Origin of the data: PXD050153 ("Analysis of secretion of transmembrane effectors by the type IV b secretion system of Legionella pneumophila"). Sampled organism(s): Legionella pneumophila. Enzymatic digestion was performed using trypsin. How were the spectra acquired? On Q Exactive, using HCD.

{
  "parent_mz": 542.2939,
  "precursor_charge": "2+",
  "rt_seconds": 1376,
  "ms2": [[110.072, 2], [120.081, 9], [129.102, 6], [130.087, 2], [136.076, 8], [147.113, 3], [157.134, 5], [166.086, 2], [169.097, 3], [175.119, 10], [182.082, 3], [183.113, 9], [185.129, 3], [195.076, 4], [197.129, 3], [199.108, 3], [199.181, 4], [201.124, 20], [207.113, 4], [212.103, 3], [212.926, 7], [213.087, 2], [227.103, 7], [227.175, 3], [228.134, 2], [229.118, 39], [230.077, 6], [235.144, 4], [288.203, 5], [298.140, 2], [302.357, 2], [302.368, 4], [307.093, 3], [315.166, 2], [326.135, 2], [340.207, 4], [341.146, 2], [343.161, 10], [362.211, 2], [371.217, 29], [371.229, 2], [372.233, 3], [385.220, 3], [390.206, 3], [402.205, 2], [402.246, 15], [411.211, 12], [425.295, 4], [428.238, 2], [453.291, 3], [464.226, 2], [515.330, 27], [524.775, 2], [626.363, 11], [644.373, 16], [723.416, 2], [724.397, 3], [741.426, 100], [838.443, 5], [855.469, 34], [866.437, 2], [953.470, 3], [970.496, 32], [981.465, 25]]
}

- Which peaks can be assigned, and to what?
  175.12: y1 +R; 288.20: y2 +L; 402.25: y3 +N; 515.33: y4 +I; 644.37: y5 +E; 741.43: y6 +P; 371.22: y6++; 855.47: y7 +N; 428.24: y7++; 970.50: y8 +D; 229.12: b2 +ID; 343.16: b3 +N; 385.22: y3-NH3; 626.36: y5-H2O; 723.42: y6-H2O; 724.40: y6-NH3; 362.21: y6-H2O++; 838.44: y7-NH3; 953.47: y8-NH3; 326.14: b3-NH3; 201.12: a2; 315.17: a3; 199.11: internal PE-CO; 212.10: internal NP; 227.10: internal PE; 228.13: internal IN; 230.08: internal DN; 341.15: internal NPE

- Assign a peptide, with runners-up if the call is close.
  IDNPEINLR
Posterior probability: 0.99
Not ruled out: none in contention

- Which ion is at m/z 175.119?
  m/z 175.119 is y1: the last residue (R), charge 1+.

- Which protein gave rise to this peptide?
  DUF490 domain-containing protein (C3928_09085, A0A2S6EYF6), residues 640 to 648 (shared; other genes: 4).

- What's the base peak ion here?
  At m/z 741.426 the ion is y6, which denotes the last 6 residues (PEINLR), charge 1+.

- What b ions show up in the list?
  b2 and b3.